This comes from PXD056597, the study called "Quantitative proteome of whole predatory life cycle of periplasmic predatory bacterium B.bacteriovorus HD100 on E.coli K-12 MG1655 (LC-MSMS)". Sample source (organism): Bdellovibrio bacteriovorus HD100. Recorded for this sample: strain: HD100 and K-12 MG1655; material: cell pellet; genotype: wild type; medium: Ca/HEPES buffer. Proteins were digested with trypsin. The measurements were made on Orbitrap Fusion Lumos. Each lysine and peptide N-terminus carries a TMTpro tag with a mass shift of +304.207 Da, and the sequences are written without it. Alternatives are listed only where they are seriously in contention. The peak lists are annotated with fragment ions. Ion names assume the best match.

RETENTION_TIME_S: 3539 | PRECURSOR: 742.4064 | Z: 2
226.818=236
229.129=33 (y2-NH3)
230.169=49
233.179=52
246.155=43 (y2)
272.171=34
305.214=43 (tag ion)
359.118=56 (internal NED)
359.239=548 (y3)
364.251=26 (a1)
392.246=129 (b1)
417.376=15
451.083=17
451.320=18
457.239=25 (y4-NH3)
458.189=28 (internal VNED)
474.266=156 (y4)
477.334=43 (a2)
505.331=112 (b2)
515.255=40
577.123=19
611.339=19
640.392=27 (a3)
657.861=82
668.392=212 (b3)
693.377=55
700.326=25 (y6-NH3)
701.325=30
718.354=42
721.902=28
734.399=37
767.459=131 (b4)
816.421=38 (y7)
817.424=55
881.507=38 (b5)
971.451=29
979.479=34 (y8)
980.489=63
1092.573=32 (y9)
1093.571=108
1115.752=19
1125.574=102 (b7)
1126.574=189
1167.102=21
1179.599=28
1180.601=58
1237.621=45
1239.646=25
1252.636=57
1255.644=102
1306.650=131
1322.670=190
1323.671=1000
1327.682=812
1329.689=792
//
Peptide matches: {"SLYVNEDLAR": "almost certain, 99%"}
Modifications: only the fixed ones
Theoretical neutral mass: 1482.8003 Da
Explained intensity: 29%
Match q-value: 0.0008
Source protein: Putative exonuclease (Bd3140, Q6MIL5)
Location: 365-374
Species: Bdellovibrio bacteriovorus
Stretches of unproven order: A9-R10